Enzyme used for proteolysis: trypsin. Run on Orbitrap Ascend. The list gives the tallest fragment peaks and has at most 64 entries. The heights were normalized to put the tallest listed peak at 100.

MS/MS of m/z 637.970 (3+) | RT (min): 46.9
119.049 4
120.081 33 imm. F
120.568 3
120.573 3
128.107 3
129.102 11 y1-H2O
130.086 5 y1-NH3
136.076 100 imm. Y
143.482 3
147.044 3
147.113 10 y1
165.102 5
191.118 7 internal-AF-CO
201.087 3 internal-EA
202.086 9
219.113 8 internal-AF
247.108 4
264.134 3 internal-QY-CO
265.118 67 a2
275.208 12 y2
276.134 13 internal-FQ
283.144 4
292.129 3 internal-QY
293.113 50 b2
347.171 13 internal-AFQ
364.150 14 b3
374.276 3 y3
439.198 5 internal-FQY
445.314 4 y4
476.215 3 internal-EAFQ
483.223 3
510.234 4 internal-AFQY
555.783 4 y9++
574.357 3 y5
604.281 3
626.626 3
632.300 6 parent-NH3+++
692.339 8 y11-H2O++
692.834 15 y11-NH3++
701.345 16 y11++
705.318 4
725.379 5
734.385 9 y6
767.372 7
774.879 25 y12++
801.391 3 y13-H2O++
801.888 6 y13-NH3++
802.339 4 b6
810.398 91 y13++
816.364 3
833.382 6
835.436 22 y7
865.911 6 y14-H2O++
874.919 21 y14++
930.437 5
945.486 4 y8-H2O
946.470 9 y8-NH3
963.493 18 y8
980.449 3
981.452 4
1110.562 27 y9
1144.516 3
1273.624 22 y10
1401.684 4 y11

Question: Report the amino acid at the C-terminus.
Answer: Lysine [K].

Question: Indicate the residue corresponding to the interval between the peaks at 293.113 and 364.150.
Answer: Peak-to-peak difference 71.037; matches alanine (A), residue mass 71.037.

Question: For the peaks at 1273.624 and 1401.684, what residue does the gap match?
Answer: Difference 128.060, in line with glutamine (Q) (residue mass 128.059).

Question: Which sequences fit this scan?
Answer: {"YEAFQYFQTC[Carbamidomethyl]EAVKK": "99%"}

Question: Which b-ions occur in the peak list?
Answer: b2, b3 and b6.

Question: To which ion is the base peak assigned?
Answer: The peak at m/z 136.076 is imm. Y: the immonium ion of tyrosine.